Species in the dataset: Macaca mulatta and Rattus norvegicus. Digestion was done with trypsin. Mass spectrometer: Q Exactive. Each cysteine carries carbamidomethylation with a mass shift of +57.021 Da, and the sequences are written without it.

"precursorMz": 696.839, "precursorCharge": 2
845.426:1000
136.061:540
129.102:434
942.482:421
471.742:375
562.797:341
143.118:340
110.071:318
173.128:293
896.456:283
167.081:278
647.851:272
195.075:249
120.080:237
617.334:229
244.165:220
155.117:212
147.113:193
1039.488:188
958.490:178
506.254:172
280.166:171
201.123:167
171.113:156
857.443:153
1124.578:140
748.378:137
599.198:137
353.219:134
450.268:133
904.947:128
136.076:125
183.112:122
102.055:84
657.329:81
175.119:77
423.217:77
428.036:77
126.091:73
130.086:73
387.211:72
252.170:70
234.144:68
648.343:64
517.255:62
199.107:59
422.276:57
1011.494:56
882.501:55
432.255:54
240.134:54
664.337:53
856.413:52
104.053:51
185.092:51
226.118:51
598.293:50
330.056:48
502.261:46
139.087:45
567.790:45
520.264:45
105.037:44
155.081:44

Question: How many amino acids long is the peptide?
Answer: A total of 13 residues.

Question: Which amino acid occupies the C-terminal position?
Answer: The residue is arginine (R).

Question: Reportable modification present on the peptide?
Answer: Yes - phosphorylation on S4.

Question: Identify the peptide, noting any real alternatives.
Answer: GLLS(+79.97)PPMGQSGLR (secure)

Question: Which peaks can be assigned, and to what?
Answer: {"104.053": "imm M", "143.118": "a2", "171.113": "b2", "175.119": "y1", "353.219": "b4-H3PO4", "423.217": "y8++", "432.255": "y4", "450.268": "b5-H3PO4", "471.742": "y9++", "506.254": "y10-H3PO4++", "562.797": "y11-H3PO4++", "617.334": "y6", "647.851": "precursor-H3PO4++", "748.378": "y7", "845.426": "y8", "942.482": "y9", "1011.494": "y10-H3PO4", "1124.578": "y11-H3PO4"}

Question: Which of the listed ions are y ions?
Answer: y1, y4, y6, y7, y8 and y9.

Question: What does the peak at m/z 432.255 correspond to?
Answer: What appears at m/z 432.255 is y4, namely the last 4 residues (SGLR), charge 1+.